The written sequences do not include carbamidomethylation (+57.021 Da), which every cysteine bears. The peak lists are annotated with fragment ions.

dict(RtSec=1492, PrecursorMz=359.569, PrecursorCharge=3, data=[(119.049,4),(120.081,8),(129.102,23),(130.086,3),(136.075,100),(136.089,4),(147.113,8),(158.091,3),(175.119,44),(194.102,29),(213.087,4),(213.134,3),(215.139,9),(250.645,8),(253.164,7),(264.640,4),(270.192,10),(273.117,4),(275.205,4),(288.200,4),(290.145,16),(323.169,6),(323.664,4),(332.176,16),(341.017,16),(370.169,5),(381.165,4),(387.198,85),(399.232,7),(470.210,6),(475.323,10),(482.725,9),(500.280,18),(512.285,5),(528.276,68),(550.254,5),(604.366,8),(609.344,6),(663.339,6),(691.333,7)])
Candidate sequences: not identified

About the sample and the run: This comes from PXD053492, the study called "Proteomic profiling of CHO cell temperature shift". The sample originates from Cricetulus griseus. Experimental condition: strain: CHO-K1 (monoclonal antibody producing); material: cells; medium: SFM-II; treatment: 37 °C (no shift). Digestion protease: trypsin. Recorded with HCD fragmentation (instrument: Orbitrap Eclipse).